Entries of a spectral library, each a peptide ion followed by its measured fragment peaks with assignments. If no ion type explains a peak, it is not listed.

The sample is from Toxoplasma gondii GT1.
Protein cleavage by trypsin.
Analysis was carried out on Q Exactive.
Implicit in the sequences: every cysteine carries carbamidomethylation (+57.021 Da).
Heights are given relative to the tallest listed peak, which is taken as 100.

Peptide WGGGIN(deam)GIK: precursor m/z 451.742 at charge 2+
[
86.097 / 100 L/I immonium
159.092 / 40 W immonium
716.394 / 19 y8
432.245 / 19 y4
129.102 / 19 y1-H2O
659.380 / 15 y7
317.218 / 15 y3
147.113 / 15 y1
443.227 / 13 precursor-NH3 2+
84.081 / 12 K-NH3 immonium
130.087 / 9 y1-NH3
602.353 / 4 y6
228.135 / 3 int GGI
260.198 / 3 y2
244.109 / 3 b2
]
ID confidence: 0.99

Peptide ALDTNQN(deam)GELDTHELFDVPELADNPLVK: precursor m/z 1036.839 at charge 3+
[
1095.602 / 100 y10
570.360 / 20 y5
456.318 / 20 y4
548.307 / 18 y10 2+
1194.667 / 15 y11
756.424 / 15 y7
1309.688 / 14 y12
869.512 / 13 y8
1234.108 / 13 y22 2+ 13C
1456.767 / 12 y13
227.102 / 12 int PE
300.155 / 11 b3
685.385 / 9 y6
1289.618 / 9 y23-NH3 2+ 13C
217.080 / 9 int DT
640.294 / 9 int PELADN
643.298 / 8 b6
1569.834 / 8 y14
1233.599 / 8 y22 2+
998.540 / 7 y9
1176.588 / 7 y21 2+ 13C
515.244 / 7 b5
401.202 / 6 b4
1078.577 / 6 y10-NH3
626.277 / 5 b6-NH3
526.250 / 5 int PELAD
340.185 / 5 int PEL
246.181 / 5 y2
1897.811 / 5 b17-NH3
1176.089 / 4 y21 2+
459.181 / 4 int DTNQ
331.124 / 4 int DTN
1289.125 / 4 y23-NH3 2+
1354.643 / 4 y24 2+
497.235 / 4 b5-H2O
]
ID confidence: 0.85